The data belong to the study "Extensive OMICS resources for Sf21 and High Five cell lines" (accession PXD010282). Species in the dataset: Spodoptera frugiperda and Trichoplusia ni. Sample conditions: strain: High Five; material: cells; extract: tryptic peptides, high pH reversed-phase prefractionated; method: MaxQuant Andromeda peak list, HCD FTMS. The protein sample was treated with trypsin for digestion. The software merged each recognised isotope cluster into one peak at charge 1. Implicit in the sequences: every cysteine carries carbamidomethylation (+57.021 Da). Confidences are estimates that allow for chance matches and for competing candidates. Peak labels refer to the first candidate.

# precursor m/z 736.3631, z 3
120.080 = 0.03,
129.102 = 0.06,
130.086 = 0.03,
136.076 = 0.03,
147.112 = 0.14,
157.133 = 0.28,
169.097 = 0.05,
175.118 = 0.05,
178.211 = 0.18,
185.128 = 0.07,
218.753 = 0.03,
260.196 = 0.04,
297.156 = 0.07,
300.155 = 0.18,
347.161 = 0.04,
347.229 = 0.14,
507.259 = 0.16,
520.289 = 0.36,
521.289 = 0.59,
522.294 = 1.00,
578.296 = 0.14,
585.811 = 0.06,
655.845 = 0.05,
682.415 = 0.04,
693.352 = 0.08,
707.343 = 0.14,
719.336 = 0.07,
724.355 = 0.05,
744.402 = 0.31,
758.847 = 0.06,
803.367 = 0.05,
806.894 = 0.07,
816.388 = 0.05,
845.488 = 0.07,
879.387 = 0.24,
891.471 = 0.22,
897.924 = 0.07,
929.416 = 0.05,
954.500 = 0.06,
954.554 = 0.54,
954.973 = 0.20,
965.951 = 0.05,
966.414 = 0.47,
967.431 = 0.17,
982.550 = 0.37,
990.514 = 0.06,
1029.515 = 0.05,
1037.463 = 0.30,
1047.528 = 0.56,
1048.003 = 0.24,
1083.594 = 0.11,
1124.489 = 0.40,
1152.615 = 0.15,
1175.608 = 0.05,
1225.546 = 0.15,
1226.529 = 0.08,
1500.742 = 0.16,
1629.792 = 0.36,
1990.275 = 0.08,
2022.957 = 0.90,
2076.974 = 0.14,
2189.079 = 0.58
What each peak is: y1-H2O (129.102), y1-NH3 (130.086), imm. Y (136.076), y1 (147.112), a2 (157.133), b2 (185.128), y2 (260.196), b3 (300.155), y3 (347.229), y4 (507.259), y5 (578.296), b10++ (585.811), b12-H2O++ (655.845), y6 (707.343), b7 (845.488), y8 (879.387), y16++ (897.924), a8 (954.554), y9 (966.414), b8 (982.550), y10 (1037.463), b9 (1083.594), y11 (1124.489), b10-H2O (1152.615), y12 (1225.546), b14 (1500.742), b15 (1629.792), y18 (2022.957), y19-NH3 (2076.974)
Top hit: LADLLRYHTSASGDEACSLK 99%
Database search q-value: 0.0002
Observed mass: 2206.067 Da